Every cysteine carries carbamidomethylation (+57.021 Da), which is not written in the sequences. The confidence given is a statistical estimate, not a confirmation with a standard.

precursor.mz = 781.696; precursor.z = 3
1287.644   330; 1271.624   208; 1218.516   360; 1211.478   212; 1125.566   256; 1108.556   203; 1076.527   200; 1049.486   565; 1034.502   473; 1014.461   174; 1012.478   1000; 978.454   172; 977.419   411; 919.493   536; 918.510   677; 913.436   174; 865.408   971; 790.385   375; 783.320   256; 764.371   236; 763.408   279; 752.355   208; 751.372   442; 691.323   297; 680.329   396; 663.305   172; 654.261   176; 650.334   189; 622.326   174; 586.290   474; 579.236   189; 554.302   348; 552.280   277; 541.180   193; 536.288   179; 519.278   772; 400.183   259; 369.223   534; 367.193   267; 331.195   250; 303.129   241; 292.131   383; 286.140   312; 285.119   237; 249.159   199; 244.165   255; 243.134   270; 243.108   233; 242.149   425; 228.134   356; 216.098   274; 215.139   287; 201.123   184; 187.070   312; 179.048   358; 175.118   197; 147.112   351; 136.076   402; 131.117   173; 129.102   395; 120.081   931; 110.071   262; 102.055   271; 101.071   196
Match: LQNTSNSTDAGELFNAQNAGYK [90%]
Modified residues: none; Calculated monoisotopic mass: 2342.0775 Da; Intensity explained: 37%; Bond coverage: 9 of 21; Precursor neutral mass: 2342.066 Da; Residues whose order the peaks leave open: L1-Q2, N3-E12, N18-A19, G20-Y21
Interpreted peaks: 101.071 [immonium Q], 102.055 [immonium E], 120.081 [immonium F], 129.102 [y1-H2O], 136.076 [immonium Y], 147.112 [y1], 242.149 [b2], 243.108 [internal NAG], 285.119 [internal NTS-H2O], 303.129 [internal NTS], 367.193 [y3], 552.280 [y5], 663.305 [y6-NH3], 680.329 [y6], 751.372 [y7], 865.408 [y8], 1012.478 [y9], 1125.566 [y10], 1218.516 [b12]

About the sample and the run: The protease used was trypsin. The fragments were produced by HCD.